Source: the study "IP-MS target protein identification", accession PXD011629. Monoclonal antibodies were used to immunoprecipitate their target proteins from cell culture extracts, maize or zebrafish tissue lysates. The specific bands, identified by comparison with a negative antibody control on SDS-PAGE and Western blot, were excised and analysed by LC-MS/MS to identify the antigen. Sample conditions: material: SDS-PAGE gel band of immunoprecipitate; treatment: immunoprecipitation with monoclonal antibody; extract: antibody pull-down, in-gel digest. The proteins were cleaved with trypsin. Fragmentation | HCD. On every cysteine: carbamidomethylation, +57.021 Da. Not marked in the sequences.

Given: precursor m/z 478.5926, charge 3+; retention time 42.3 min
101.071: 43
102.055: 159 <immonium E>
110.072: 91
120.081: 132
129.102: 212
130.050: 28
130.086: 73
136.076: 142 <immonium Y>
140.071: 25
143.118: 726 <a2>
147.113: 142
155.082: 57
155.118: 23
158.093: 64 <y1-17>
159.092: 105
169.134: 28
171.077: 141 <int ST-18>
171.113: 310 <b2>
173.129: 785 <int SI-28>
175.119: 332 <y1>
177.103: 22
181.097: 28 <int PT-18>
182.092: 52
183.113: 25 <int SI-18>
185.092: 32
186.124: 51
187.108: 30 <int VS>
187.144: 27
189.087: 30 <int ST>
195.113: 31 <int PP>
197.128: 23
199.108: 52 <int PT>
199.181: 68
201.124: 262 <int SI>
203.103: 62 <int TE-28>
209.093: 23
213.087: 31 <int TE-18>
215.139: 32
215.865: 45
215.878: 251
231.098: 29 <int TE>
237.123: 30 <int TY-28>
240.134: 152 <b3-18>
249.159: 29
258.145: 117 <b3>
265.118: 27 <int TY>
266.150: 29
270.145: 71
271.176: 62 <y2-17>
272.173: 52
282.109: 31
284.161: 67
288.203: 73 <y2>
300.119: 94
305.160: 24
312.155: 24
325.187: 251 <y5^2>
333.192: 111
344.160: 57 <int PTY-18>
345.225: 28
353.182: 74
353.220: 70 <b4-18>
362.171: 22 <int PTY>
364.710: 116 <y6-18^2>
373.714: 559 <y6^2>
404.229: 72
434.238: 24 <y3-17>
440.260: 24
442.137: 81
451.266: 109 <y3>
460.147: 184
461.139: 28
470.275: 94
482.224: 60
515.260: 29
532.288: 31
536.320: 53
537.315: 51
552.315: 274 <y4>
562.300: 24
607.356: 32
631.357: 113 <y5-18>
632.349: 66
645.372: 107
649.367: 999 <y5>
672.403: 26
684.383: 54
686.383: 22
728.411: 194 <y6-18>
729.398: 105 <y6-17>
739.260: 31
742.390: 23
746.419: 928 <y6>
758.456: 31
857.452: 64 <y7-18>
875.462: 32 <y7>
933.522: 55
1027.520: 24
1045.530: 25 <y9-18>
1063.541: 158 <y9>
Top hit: AVSISTEPPTYLR 99%
Formula: C64H104N16O21 | Share of listed intensity explained: 69% | Bonds covered: 10 of 12 | Protein: SWI/SNF-related matrix-associated actin-dependent regulator of chromatin subfamily B member 1 (SMARCB1, Q12824) | Taxon: Homo sapiens | Observed mass: 1432.756 Da | Order taken from the database: A1-V2, S5-T6